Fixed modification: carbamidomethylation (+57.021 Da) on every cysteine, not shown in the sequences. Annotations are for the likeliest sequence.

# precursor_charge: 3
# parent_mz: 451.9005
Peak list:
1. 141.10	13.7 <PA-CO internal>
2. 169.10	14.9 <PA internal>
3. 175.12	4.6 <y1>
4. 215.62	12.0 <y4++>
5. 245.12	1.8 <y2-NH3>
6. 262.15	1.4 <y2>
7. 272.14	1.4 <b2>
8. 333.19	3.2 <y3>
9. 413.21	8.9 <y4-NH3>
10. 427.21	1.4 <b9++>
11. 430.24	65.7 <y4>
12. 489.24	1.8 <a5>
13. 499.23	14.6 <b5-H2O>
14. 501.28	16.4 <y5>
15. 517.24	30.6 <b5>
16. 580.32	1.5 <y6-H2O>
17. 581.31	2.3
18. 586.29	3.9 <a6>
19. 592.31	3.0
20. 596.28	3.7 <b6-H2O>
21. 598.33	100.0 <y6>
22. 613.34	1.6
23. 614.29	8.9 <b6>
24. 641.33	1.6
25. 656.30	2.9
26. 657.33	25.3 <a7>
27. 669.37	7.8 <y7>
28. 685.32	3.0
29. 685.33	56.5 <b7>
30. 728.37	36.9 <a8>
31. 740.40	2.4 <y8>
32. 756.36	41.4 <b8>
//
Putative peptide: DRSASPAAPAPASR, very strong, 99%
Elemental formula: C55H92N20O20
Precursor mass error: -0.0 ppm
Bonds covered: 10 of 13

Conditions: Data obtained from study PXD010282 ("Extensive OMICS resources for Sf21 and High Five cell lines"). The study's record names Spodoptera frugiperda and Trichoplusia ni. Sample conditions: strain: High Five; material: cells; extract: tryptic peptides, high pH reversed-phase prefractionated; method: MaxQuant Andromeda peak list, HCD FTMS. Proteins were proteolysed with trypsin. Note that fragments of known charge are reported as if singly charged.